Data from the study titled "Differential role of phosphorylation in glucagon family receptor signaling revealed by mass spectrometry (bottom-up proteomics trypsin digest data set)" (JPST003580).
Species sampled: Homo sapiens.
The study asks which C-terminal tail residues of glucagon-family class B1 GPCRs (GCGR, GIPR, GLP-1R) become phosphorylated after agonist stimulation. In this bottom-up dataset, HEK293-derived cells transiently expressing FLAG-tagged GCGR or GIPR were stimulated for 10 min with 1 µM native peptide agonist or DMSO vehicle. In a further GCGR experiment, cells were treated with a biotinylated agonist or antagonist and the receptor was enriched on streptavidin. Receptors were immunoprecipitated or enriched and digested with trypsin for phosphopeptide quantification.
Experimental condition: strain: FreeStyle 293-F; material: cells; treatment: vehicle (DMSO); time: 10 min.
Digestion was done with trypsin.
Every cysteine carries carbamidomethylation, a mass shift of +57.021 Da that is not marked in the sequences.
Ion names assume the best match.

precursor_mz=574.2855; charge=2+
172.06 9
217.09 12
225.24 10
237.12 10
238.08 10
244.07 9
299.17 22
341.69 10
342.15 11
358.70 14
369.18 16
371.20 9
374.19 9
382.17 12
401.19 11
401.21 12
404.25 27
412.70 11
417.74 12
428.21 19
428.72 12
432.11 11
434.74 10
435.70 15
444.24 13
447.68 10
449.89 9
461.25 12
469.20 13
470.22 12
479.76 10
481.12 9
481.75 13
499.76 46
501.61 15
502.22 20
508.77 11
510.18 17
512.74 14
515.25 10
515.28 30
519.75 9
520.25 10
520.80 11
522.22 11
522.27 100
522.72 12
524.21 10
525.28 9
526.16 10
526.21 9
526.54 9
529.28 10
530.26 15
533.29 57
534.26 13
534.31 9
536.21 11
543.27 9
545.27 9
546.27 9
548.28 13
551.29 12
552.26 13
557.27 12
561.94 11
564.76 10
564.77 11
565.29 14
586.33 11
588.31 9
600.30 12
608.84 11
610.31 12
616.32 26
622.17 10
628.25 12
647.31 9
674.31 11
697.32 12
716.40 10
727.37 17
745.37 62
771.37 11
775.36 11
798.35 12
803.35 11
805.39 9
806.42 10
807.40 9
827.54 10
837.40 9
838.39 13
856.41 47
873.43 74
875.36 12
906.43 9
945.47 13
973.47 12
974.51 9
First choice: no confident match
Neutral mass: 1146.556 Da